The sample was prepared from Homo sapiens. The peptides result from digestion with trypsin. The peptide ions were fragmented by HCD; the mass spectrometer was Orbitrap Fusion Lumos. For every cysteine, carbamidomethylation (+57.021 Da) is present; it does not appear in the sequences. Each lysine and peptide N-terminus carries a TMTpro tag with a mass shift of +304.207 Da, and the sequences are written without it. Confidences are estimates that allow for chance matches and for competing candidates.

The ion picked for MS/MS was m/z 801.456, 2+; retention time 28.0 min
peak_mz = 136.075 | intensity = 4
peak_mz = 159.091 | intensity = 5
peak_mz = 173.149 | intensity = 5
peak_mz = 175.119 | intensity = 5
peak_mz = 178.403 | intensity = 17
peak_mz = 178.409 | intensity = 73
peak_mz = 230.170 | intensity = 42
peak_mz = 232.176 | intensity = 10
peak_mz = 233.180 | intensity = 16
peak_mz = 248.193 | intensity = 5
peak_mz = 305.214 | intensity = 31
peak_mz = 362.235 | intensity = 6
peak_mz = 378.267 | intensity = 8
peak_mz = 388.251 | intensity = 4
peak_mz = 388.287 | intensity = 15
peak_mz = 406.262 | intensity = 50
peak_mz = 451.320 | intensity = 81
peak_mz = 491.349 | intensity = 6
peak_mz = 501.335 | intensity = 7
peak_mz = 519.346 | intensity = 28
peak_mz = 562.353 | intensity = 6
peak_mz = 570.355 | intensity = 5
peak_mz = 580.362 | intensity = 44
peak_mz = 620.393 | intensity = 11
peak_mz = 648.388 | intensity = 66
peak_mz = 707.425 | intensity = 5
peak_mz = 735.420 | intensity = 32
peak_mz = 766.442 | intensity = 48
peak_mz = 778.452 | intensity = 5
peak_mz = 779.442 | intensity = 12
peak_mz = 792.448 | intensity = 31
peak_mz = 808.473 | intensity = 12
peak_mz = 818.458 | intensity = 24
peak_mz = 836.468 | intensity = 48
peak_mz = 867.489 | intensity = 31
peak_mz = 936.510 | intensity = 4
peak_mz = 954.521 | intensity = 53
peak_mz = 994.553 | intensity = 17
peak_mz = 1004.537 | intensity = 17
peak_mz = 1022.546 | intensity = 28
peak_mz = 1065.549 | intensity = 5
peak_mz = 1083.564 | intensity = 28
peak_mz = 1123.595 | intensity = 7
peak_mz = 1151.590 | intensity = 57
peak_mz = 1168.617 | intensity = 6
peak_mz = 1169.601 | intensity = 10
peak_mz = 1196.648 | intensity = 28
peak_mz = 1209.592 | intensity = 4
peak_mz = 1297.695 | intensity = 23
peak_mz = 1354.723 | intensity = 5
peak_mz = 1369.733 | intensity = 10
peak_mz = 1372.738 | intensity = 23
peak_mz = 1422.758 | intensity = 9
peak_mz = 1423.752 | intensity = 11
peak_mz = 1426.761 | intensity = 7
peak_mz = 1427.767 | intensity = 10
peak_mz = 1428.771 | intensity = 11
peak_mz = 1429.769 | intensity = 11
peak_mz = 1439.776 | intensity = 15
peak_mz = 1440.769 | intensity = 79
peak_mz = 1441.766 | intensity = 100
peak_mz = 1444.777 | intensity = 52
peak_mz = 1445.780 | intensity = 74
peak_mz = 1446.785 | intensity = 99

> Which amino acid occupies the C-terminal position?
Lysine, i.e. K.

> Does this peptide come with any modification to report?
No, there is none to report.

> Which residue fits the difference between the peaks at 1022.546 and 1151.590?
A difference of 129.044 is observed; it matches glutamate (E), residue mass 129.043.

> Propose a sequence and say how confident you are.
1) TLESTWEK: 99%

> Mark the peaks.
159.091 [W immonium]; 305.214 [cleaved tag]; 378.267 [a1]; 406.262 [b1]; 451.320 [y1]; 491.349 [a2]; 501.335 [b2-H2O]; 519.346 [b2]; 562.353 [y2-H2O]; 580.362 [y2]; 620.393 [a3]; 648.388 [b3]; 707.425 [a4]; 735.420 [b4]; 766.442 [y3]; 792.448 [p-H2O++]; 808.473 [a5]; 818.458 [b5-H2O]; 836.468 [b5]; 867.489 [y4]; 936.510 [y5-H2O]; 954.521 [y5]; 994.553 [a6]; 1004.537 [b6-H2O]; 1022.546 [b6]; 1065.549 [y6-H2O]; 1083.564 [y6]; 1123.595 [a7]; 1151.590 [b7]; 1196.648 [y7]

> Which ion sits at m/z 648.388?
The identity of the m/z 648.388 peak is b3: the first 3 residues (TLE), charge 1+.

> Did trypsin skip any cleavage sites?
None present.

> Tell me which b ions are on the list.
b1, b2, b3, b4, b5, b6 and b7.

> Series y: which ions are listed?
y1, y2, y3, y4, y5, y6 and y7.